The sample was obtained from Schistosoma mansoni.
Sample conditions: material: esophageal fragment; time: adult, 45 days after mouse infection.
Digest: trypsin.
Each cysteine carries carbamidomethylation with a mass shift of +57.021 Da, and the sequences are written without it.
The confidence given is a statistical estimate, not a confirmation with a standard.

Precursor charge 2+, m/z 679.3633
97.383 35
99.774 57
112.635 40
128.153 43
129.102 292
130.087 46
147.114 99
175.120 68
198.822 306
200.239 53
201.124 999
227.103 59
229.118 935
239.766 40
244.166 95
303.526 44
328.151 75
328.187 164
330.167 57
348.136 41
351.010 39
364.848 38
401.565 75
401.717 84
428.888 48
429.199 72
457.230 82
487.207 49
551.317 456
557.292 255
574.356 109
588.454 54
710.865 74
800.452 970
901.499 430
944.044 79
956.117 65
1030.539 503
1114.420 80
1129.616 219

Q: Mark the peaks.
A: y1 +K (147.114) | y2 +P (244.166) | y5 +TTK (574.356) | y7 +PE (800.452) | y8 +T (901.499) | y9 +E (1030.539) | y10 +V (1129.616) | b2 +DI (229.118) | b3 +V (328.187) | b4 +E (457.230) | y1-18 (129.102) | y1-17 (130.087) | a2 (201.124) | int. PE (227.103) | int. ETP (328.151) | int. VET (330.167) | int. TPET (429.199) | int. PETTK (557.292)

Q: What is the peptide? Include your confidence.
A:
1) DIVETPETTKPK (0.99)

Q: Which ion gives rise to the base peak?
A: m/z 201.124, ion a2, the first 2 residues (DI), charge 1+, minus CO.

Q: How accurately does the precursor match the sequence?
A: Theory gives m/z 679.3641; the error is then -1.2 ppm.